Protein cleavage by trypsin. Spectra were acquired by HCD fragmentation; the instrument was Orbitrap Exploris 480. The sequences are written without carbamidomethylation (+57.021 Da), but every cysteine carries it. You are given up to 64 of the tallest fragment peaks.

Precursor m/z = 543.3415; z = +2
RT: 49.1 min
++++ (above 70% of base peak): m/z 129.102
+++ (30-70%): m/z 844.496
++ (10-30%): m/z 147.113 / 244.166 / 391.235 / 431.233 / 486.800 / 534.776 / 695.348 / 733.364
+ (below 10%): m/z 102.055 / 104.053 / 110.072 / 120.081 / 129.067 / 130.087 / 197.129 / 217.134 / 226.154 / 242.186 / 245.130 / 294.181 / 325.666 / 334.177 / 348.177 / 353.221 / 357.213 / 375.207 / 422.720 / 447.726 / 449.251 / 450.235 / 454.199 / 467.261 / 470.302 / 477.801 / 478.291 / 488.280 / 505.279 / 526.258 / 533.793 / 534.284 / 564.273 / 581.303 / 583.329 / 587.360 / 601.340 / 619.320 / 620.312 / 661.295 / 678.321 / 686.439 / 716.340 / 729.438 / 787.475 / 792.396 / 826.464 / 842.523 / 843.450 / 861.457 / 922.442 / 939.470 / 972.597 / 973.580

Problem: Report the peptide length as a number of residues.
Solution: Length: 10 residues.

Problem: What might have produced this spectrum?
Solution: {"IKGTVVLMPK": "99%"}

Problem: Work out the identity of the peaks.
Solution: [(147.113, "y1+"), (244.166, "y2+"), (375.207, "y3+"), (587.360, "y5+"), (294.181, "y5++"), (787.475, "y7+"), (844.496, "y8+"), (972.597, "y9+"), (486.800, "y9++"), (242.186, "b2+"), (842.523, "b8+"), (129.102, "y1-H2O+"), (130.087, "y1-NH3+"), (226.154, "y2-H2O+"), (478.291, "y9-NH3++"), (357.213, "GTVV internal"), (104.053, "immonium M")]